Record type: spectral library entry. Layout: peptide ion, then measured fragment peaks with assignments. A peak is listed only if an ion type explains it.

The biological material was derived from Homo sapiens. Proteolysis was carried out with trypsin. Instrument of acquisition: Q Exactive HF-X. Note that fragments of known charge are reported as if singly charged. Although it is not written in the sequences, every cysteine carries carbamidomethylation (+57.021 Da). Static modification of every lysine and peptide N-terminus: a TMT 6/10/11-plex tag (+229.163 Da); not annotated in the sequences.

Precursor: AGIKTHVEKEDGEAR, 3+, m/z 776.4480
[112.09, 1] (imm R-NH3)
[175.12, 8] (y1)
[229.13, 1] (y2-NH3)
[230.17, 16] (tag ion)
[246.16, 18] (y2)
[273.21, 2] (a1)
[301.21, 3] (b1)
[358.23, 2] (b2)
[432.22, 21] (y4)
[443.32, 1] (a3)
[471.31, 2] (b3)
[547.25, 3] (y5)
[828.57, 3] (b4)
[929.62, 2] (b5)
[1033.55, 4] (y7)
[1038.68, 4] (a6)
[1066.68, 7] (b6)
[1162.59, 2] (y8)
[1165.75, 2] (b7)
[1261.66, 3] (y9)
[1294.79, 3] (b8)
[1398.72, 2] (y10)
[1499.76, 2] (y11)
[1781.10, 2] (b10)
[1857.02, 1] (y12)
[1896.12, 17] (b11)
[2027.13, 4] (y14)
[2054.19, 4] (a13)
[2082.18, 7] (b13)
[2327.33, 100] (precursor)
Estimated confidence: almost certain

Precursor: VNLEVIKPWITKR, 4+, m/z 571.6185
[102.06, 6] (imm E)
[112.09, 2] (imm R-NH3)
[158.09, 2] (y1-NH3)
[159.09, 2] (imm W)
[175.12, 18] (y1)
[230.17, 51] (tag ion)
[301.24, 6] (a1)
[329.24, 8] (b1)
[357.18, 3] (int. NLE)
[443.28, 14] (b2)
[456.25, 2] (int. NLEV)
[528.37, 4] (a3)
[556.37, 10] (b3)
[657.42, 2] (a4)
[685.41, 18] (b4)
[729.49, 2] (y4-NH3)
[746.51, 2] (y4)
[756.49, 2] (a5)
[784.48, 9] (b5)
[897.56, 3] (b6)
[1012.62, 5] (y6-NH3)
[1029.64, 11] (y6)
[1226.83, 2] (a7)
[1254.82, 14] (b7)
[1386.90, 7] (y7)
[1482.96, 2] (y8-NH3)
[1499.99, 6] (y8)
[1509.96, 2] (a9)
[1537.96, 1] (b9)
[1599.06, 11] (y9)
[1728.10, 6] (y10)
[1841.18, 2] (y11)
[1938.20, 2] (y12-NH3)
[1955.23, 13] (y12)
[2283.46, 100] (precursor)
Estimated confidence: almost certain

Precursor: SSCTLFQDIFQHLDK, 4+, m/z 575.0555
[101.07, 7] (imm Q)
[110.07, 21] (imm H)
[120.08, 100] (imm F)
[133.04, 2] (imm C(cam))
[201.12, 7] (int. DI-CO)
[223.16, 3] (int. HL-CO)
[229.12, 6] (int. DI)
[230.17, 31] (tag ion)
[244.09, 11] (int. QD)
[251.15, 5] (int. HL)
[276.14, 19] (int. FQ)
[317.20, 8] (b1)
[357.18, 6] (int. QDI)
[376.19, 2] (int. DIF)
[376.24, 3] (a2)
[376.28, 41] (y1)
[391.16, 16] (int. FQD)
[404.24, 15] (b2)
[413.19, 4] (int. FQH)
[426.25, 3] (y5-H2O(2+))
[491.30, 40] (y2)
[504.25, 4] (int. LFQD)
[536.27, 9] (a3)
[564.27, 27] (b3)
[604.39, 41] (y3)
[637.32, 20] (a4)
[647.30, 24] (b4-H2O)
[665.31, 60] (b4)
[741.45, 60] (y4)
[750.40, 11] (a5)
[778.40, 24] (b5)
[852.48, 14] (y5-NH3)
[869.51, 9] (y5)
[925.47, 2] (b6)
[1016.58, 16] (y6)
[1129.66, 6] (y7)
[1244.69, 10] (y8)
[1355.73, 13] (y9-NH3)
Estimated confidence: almost certain

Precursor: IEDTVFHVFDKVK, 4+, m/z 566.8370
[102.06, 3] (imm E)
[110.07, 100] (imm H)
[120.08, 63] (imm F)
[173.13, 2] (int. TV-CO)
[201.12, 2] (int. TV)
[209.14, 17] (int. HV-CO)
[230.17, 37] (tag ion)
[237.14, 9] (int. HV)
[257.14, 7] (int. FH-CO)
[285.14, 18] (int. FH)
[315.26, 5] (a1)
[343.25, 8] (b1)
[376.28, 21] (y1)
[384.20, 6] (int. VFH)
[457.33, 2] (y2-H2O)
[475.35, 8] (y2)
[499.23, 2] (int. HVFD)
[587.33, 47] (b3)
[620.36, 3] (int. FDK)
[660.38, 6] (a4)
[670.36, 9] (b4-H2O)
[688.37, 51] (b4)
[719.43, 4] (int. VFDK)
[759.45, 12] (a5)
[769.43, 7] (b5-H2O)
[787.44, 48] (b5)
[832.60, 45] (y3)
[906.52, 9] (a6)
[934.51, 41] (b6)
[947.63, 13] (y4)
[1043.58, 2] (a7)
[1071.57, 6] (b7)
[1094.70, 98] (y5)
[1193.77, 85] (y6)
[1330.83, 36] (y7)
[1477.90, 14] (y8)
Estimated confidence: almost certain